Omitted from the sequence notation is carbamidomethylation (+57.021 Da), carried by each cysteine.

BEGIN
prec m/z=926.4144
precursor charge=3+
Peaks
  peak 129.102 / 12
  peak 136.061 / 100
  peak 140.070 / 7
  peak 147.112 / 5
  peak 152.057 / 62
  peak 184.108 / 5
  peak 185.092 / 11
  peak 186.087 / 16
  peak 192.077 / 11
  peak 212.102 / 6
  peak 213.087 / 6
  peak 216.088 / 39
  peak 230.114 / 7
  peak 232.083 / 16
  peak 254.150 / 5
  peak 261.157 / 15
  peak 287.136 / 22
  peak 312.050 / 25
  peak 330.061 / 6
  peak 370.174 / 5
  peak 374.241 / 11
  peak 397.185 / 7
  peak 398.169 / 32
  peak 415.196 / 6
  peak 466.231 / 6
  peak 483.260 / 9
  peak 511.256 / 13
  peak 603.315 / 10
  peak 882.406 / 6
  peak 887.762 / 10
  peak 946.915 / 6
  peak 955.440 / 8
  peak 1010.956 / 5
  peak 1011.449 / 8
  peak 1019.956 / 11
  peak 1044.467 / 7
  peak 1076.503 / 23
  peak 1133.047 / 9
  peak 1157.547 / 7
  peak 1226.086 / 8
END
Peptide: QTGQIIEDDQEKHLS[Phospho]QEDNDLNK
Assignment confidence: 0.99
Modified residues: phosphorylation on S15 | Chemical formula: C110H178N33O49P | Calculated mass: 2776.2189 Da | Precursor error: +0.9 ppm | Explained intensity: 38% | Species: Homo sapiens | Observed mass: 2776.221 Da
Annotated peaks:
| m/z | ion |
|---|---|
| 398.169 | b4-NH3 |
| 1076.503 | y18-H3PO4^2+ |
| 287.136 | b3 |
| 261.157 | y2 |
| 511.256 | b5-NH3 |
| 129.102 | y1-H2O |
| 374.241 | y3 |
| 1019.956 | y17-H3PO4^2+ |
| 603.315 | y5 |
| 1133.047 | y19-H3PO4^2+ |
| 955.440 | y16-H3PO4^2+ |
| 230.114 | b2 |
| 1157.547 | y10-H3PO4 |
| 1044.467 | y9-H3PO4 |
| 397.185 | b4-H2O |
| 415.196 | b4 |
| 212.102 | b2-H2O |
| 213.087 | b2-NH3 |
| 946.915 | y15^2+ |
| 147.112 | y1 |

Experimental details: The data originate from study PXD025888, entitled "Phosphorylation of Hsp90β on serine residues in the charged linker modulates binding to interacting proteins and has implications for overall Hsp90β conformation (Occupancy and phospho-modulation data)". The analysed material came from Homo sapiens. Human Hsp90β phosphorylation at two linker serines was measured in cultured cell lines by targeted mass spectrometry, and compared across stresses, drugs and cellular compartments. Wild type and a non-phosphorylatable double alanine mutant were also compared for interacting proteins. Mass spectrometer: Orbitrap Fusion.